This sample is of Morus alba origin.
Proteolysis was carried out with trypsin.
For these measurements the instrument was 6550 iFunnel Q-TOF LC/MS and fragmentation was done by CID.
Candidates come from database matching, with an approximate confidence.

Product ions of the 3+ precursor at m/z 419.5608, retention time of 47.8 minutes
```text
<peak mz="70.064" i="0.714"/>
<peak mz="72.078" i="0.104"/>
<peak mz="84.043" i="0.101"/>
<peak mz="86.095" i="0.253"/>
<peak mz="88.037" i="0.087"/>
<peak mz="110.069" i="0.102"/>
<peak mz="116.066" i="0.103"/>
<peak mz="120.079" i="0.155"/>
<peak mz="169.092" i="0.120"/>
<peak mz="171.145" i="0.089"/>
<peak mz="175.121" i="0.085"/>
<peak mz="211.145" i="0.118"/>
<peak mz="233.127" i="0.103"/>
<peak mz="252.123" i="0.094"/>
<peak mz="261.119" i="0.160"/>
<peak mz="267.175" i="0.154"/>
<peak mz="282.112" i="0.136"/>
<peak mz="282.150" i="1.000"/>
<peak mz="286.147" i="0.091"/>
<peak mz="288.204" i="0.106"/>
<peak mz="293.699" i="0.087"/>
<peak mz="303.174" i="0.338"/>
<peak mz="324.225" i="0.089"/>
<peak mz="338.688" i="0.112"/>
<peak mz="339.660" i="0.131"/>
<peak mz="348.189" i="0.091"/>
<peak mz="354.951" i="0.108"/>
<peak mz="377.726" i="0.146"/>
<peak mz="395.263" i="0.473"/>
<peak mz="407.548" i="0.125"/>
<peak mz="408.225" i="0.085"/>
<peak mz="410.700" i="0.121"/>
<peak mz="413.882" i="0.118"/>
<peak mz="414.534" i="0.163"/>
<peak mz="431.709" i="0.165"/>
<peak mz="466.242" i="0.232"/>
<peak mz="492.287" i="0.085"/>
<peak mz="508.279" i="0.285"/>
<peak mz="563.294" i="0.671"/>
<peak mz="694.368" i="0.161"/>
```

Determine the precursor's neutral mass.
1255.661 Da, from (m/z − 1.00728) × 3.

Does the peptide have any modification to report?
Modifications to report: none.

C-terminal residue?
The residue is arginine (R).

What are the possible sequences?
APLLPSDPYQR 99%

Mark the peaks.
imm P 70.064; imm Q-NH3 84.043; imm L/I 86.095; y1 175.121; internal-PL 211.145; y4++ 282.150; y2-NH3 286.147; y2 303.174; internal-PLL 324.225; y5++ 339.660; b4 395.263; precursor-NH3+++ 413.882; y7++ 431.709; y3 466.242; y4 563.294; b7 694.368

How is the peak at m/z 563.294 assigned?
The identity of the m/z 563.294 peak is y4: the last 4 residues (PYQR), charge 1+.

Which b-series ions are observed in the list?
b4 and b7.

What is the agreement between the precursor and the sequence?
The error is +3.6 ppm relative to the theoretical m/z of 419.5593.